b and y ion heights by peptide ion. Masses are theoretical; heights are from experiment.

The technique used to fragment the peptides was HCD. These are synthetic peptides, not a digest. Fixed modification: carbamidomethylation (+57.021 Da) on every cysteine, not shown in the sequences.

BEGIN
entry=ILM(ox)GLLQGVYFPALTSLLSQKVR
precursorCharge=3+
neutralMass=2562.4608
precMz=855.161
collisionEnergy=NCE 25
Product m/z,I(rel),ion
175.119,71,y1
227.175,232,b2
374.211,179,b3
431.232,322,b4
516.314,196,y9(2+)
544.316,322,b5
617.373,54,y5
656.901,214,y12(2+)
657.400,303,b6
730.435,179,y13(2+)
785.459,143,b7
811.967,375,y14(2+)
842.480,89,b8
861.501,89,y15(2+)
890.012,1000,y16(2+)
930.573,54,y8
941.549,71,b9
954.041,768,y17(2+)
1010.583,679,y18(2+)
1031.621,107,y9
1067.125,89,y19(2+)
1095.636,500,y20(2+)
1104.612,54,b10
1169.154,196,y21(2+)
1312.795,232,y12
1459.863,36,y13
END

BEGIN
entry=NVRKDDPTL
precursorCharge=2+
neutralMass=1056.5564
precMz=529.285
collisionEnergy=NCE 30
Product m/z,I(rel),ion
132.102,210,y1
233.150,150,y2
330.202,680,y3
364.688,220,b6(2+)
413.214,200,b7(2+)
463.738,500,b8(2+)
472.264,250,y8(2+)
613.342,140,b5
728.369,1000,b6
END

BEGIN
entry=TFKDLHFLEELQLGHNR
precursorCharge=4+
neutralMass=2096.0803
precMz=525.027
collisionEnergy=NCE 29
Product m/z,I(rel),ion
175.119,240,y1
213.614,120,y3(2+)
242.125,200,y4(2+)
249.123,170,b2
289.162,140,y2
298.667,160,y5(2+)
362.696,70,y6(2+)
371.698,210,b6(2+)
419.238,100,y7(2+)
426.221,230,y3
445.232,150,b7(2+)
452.574,20,y11(3+)
483.242,1000,y4
483.759,90,y8(2+)
492.245,270,b4
498.260,120,y12(3+)
501.774,70,b8(2+)
535.955,350,y13(3+)
548.281,290,y9(2+)
566.295,180,b9(2+)
574.297,120,y14(3+)
596.326,720,y5
604.823,420,y10(2+)
605.329,230,b5
616.995,640,y15(3+)
630.817,670,b10(2+)
666.018,150,y16(3+)
678.357,430,y11(2+)
687.359,330,b11(2+)
724.385,260,y6
742.388,190,b6
746.886,60,y12(2+)
751.388,260,b12(2+)
803.428,50,y13(2+)
837.469,80,y7
860.942,70,y14(2+)
889.457,50,b7
966.512,50,y8
1002.541,20,b8
1095.554,50,y9
END

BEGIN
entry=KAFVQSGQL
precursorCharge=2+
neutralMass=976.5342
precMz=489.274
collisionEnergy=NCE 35
Product m/z,I(rel),ion
132.102,1000,y1
200.139,182,b2
260.160,121,y2
287.671,162,b5(2+)
317.182,40,y3
331.187,71,b6(2+)
347.208,394,b3
359.698,40,b7(2+)
404.214,51,y4
446.276,788,b4
532.273,61,y5
574.335,434,b5
631.341,30,y6
661.367,273,b6
718.388,455,b7
846.447,424,b8
END

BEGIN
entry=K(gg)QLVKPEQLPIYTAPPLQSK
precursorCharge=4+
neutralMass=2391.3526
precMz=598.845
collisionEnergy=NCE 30
Product m/z,I(rel),ion
147.113,30,y1
234.145,10,y2
286.674,20,y5(2+)
335.200,470,y6(2+)
362.203,20,y3
370.719,10,y7(2+)
371.204,50,b2
425.919,10,b10(3+)
475.287,20,y4
484.288,50,b3
533.306,60,b8(2+)
551.651,20,b13(3+)
572.340,250,y5
583.356,90,b4
589.848,300,b9(2+)
638.375,220,b10(2+)
669.393,1000,y6
694.917,460,b11(2+)
711.451,10,b5
740.430,110,y7
776.448,110,b12(2+)
826.972,30,b13(2+)
841.478,90,y8
1004.541,20,y9
1065.605,10,b8
1178.689,70,b9
END

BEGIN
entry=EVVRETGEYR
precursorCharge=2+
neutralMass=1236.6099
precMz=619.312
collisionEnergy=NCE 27
Product m/z,I(rel),ion
175.119,160,y1
229.118,60,b2
338.182,1000,y2
484.288,30,b4
524.246,50,y4
554.791,180,y9(2+)
613.330,40,b5
625.294,100,y5
754.337,100,y6
900.442,990,b8
1063.505,130,b9
END

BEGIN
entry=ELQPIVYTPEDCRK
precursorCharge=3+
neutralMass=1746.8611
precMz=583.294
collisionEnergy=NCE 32
Product m/z,I(rel),ion
147.113,30,y1
243.134,90,b2
371.193,100,b3
402.687,420,y6(2+)
453.211,230,y7(2+)
463.245,350,y3
534.743,140,y8(2+)
578.271,80,y4
584.277,270,y9(2+)
640.819,80,y10(2+)
689.345,490,y11(2+)
707.314,60,y5
804.367,1000,y6
905.415,420,y7
1068.478,560,y8
1167.546,310,y9
1280.630,30,y10
END

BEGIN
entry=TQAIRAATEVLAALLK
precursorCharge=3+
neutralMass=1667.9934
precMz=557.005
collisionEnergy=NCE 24
Product m/z,I(rel),ion
147.113,10,y1
230.114,250,b2
260.197,20,y2
301.151,40,b3
314.723,30,y6(2+)
356.709,40,b7(2+)
364.257,20,y7(2+)
407.233,20,b8(2+)
444.318,40,y4
471.754,110,b9(2+)
479.303,20,y9(2+)
515.355,140,y5
521.288,80,b10(2+)
577.830,30,b11(2+)
613.349,20,b12(2+)
628.439,190,y6
648.867,20,b13(2+)
684.932,120,y13(2+)
712.410,40,b7
720.451,1000,y14(2+)
727.508,100,y7
784.480,50,y15(2+)
813.458,30,b8
856.550,50,y8
942.500,80,b9
957.598,40,y9
1041.569,40,b10
END

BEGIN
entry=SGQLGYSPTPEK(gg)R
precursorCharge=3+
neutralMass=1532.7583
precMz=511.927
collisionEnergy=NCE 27
Product m/z,I(rel),ion
145.061,100,b2
175.119,90,y1
273.119,320,b3
322.180,400,y4(2+)
372.704,30,y5(2+)
386.203,110,b4
417.257,50,y2
421.230,400,y6(2+)
443.225,30,b5
464.746,220,y7(2+)
546.299,90,y3
574.788,140,y9(2+)
606.288,70,b6
631.330,180,y10(2+)
643.352,1000,y4
693.320,90,b7
744.400,100,y5
841.453,300,y6
891.421,30,b9
928.485,70,y7
END

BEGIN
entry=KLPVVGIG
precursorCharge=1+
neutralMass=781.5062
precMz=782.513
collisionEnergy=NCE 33
Product m/z,I(rel),ion
189.123,134,y2
242.186,85,b2
246.145,37,y3
339.239,61,b3
345.213,342,y4
438.307,573,b4
537.376,232,b5
541.334,1000,y6
594.397,146,b6
654.419,85,y7
707.481,232,b7
END